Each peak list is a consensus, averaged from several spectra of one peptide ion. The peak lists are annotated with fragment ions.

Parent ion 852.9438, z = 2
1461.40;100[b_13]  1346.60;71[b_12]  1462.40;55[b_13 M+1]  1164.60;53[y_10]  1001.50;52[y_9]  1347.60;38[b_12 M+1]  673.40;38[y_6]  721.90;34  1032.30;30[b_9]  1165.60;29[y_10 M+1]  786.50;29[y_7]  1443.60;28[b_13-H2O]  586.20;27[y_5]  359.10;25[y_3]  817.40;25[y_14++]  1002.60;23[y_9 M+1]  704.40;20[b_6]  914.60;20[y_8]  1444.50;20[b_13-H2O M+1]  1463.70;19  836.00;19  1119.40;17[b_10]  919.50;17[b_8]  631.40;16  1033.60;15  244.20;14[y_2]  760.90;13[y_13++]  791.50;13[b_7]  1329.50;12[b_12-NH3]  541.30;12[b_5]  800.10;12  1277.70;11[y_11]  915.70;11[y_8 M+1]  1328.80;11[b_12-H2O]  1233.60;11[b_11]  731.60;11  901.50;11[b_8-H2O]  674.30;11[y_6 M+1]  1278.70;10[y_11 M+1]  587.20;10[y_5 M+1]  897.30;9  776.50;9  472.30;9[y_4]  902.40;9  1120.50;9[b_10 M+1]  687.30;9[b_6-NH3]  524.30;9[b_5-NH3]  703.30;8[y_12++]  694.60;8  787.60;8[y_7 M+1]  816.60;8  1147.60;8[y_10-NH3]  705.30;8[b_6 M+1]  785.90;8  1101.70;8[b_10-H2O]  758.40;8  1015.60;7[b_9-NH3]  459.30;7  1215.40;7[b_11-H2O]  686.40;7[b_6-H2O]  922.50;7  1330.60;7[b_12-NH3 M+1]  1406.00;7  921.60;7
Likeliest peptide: ALDQLYSQLSNLDPK
Chance of being right: 99%
Mods: none | Bond coverage: 13 of 14 | Protein: Outer membrane protein A (ompA, P0A910) | Species: Escherichia coli

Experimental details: Organism(s): Escherichia coli. The fragmentation method was CID. Fragments were measured at unit resolution, so match them within 0.5 m/z.